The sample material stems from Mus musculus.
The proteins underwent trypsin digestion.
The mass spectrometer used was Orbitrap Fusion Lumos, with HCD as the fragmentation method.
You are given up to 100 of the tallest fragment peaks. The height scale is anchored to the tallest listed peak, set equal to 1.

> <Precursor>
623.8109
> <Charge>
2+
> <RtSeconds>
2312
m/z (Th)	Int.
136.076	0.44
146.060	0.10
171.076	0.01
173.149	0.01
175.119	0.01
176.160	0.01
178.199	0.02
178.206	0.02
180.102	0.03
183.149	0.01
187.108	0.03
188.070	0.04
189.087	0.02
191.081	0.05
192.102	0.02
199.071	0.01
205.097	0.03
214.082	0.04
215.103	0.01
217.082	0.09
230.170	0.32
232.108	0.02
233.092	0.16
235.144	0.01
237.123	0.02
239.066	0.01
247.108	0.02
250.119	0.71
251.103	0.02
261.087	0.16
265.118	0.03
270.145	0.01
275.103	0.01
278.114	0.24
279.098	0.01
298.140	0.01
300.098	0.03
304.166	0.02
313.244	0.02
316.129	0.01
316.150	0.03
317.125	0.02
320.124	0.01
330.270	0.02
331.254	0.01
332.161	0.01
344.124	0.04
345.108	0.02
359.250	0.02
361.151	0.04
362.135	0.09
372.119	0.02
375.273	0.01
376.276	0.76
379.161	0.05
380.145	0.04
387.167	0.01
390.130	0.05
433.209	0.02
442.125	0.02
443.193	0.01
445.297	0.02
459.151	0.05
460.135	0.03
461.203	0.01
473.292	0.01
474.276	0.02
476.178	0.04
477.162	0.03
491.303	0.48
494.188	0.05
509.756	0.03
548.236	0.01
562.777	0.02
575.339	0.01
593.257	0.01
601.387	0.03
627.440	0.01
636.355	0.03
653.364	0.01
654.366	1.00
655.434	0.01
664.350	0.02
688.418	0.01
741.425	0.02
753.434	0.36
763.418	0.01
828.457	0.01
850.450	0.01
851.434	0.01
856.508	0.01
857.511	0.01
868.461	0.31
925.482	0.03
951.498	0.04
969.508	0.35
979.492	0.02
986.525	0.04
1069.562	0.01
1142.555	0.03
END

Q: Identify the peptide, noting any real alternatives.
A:
* NYTDVYDK(+229.16)	99%

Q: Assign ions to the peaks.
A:
136.076,Imm-Y
187.108,int(DV-CO)
189.087,int(TD-CO)
199.071,int(TD-H2O)
215.103,int(DV)
217.082,int(TD)
230.170,intact tag
237.123,int(YT-CO)
247.108,int(YT-H2O)
250.119,a2
251.103,int(YD-CO)
261.087,b2-NH3
265.118,int(YT)
278.114,b2
279.098,int(YD)
298.140,int(TDV-H2O)
316.150,int(TDV)
359.250,y1-NH3
361.151,b3-H2O
362.135,b3-NH3
376.276,y1
379.161,b3
380.145,int(YTD)
473.292,y2-H2O
474.276,y2-NH3
476.178,b4-H2O
477.162,b4-NH3
491.303,y2
494.188,b4
593.257,b5
636.355,y3-H2O
654.366,y3
753.434,y4
850.450,y5-H2O
851.434,y5-NH3
868.461,y5
951.498,y6-H2O
969.508,y6

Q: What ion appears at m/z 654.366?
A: That's y3 at m/z 654.366, in other words the last 3 residues (YDK), charge 1+.

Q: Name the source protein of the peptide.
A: Guanine deaminase (Gda, Q9R111), residues 260 to 267.

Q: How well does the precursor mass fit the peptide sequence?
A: The calculated value is m/z 623.8113, and the resulting error is -0.6 ppm.

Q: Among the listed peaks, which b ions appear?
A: b2, b3, b4 and b5.